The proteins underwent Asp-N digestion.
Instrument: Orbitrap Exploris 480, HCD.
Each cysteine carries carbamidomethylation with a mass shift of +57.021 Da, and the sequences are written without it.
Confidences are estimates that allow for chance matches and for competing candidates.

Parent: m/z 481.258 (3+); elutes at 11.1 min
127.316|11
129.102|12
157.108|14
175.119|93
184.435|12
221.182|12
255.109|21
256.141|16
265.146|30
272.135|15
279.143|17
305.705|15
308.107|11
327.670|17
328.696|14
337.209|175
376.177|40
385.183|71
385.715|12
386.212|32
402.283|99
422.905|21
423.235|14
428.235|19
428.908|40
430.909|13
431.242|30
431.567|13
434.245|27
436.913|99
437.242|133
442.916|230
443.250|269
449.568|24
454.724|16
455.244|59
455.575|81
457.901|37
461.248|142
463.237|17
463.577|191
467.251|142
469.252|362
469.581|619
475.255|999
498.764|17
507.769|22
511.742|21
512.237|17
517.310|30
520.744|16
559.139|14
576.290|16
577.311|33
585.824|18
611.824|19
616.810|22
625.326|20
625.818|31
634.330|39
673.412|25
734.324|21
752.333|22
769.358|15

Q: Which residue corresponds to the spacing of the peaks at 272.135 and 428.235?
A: Subtraction gives 156.100, which matches the residue mass of arginine (R) (156.101).

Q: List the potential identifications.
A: DRREPDRDKVR (99%)

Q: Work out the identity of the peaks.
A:
- 157.108: y1-H2O
- 175.119: y1
- 255.109: b2-NH3
- 272.135: b2
- 279.143: b4++
- 327.670: b5++
- 328.696: y5-NH3++
- 337.209: y5++
- 376.177: b6-H2O++
- 385.183: b6++
- 385.715: y6-H2O++
- 386.212: y6-NH3++
- 402.283: y3
- 428.235: b3
- 434.245: y7-H2O++
- 442.916: y10+++
- 443.250: y7++
- 454.724: b7-NH3++
- 463.237: b7++
- 475.255: precursor-H2O+++
- 498.764: y8-H2O++
- 507.769: y8++
- 511.742: b8-H2O++
- 512.237: b8-NH3++
- 517.310: y4
- 520.744: b8++
- 577.311: y9-NH3++
- 585.824: y9++
- 625.326: b10-H2O++
- 625.818: b10-NH3++
- 634.330: b10++
- 673.412: y5
- 752.333: b6-NH3
- 769.358: b6